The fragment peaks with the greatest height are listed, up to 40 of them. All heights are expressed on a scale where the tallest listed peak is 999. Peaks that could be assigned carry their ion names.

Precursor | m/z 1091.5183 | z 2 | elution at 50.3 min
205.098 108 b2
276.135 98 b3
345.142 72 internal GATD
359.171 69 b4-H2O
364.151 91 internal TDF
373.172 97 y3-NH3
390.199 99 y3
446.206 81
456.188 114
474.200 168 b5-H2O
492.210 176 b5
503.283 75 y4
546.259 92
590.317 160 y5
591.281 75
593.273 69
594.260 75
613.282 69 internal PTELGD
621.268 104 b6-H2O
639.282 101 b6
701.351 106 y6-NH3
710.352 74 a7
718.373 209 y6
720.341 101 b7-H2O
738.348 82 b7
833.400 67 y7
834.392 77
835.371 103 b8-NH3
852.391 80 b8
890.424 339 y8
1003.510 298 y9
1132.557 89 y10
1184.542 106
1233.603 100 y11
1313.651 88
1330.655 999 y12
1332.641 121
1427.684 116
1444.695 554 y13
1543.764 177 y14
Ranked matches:
  FGATDFVNPTELGDQSIQDK - confident
Molecular formula: C95H144N24O35
Theoretical neutral mass: 2181.0226 Da
Error: -0.2 ppm
Share of listed intensity explained: 83%
Species: Gibberella zeae
Neutral mass: 2181.022 Da

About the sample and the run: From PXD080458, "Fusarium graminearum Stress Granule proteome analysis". Taxon: Fusarium graminearum. Experimental condition: extract: stress granule-enriched fraction. For digestion, trypsin was used. Acquisition was done on Q Exactive.